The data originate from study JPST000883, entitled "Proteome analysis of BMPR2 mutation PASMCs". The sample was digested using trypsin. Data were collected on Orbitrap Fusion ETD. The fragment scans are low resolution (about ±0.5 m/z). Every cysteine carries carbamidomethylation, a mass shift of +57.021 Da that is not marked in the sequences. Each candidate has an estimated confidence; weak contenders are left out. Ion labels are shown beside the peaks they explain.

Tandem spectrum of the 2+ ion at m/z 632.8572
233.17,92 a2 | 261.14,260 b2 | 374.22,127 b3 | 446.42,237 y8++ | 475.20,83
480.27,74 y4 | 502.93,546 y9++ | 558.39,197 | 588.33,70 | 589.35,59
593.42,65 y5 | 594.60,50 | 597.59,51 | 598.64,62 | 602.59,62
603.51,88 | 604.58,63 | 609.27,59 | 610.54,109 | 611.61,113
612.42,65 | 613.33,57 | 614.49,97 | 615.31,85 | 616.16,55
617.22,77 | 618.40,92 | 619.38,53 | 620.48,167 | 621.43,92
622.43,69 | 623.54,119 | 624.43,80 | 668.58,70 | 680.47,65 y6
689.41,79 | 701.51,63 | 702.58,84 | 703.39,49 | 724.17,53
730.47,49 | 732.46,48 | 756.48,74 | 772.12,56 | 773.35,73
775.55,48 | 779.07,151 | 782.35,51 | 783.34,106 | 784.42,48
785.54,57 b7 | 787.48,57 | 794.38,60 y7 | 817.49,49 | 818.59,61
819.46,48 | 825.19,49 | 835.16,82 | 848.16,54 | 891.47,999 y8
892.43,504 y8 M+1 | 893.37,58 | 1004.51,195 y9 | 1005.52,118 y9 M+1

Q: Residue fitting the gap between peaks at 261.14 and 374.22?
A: The spacing of 113.08 matches leucine or isoleucine (L/I), whose residue mass is 113.08.

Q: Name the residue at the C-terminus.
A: The residue is arginine (R).

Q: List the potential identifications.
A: {"LFLPNSIYAAR": "confident"}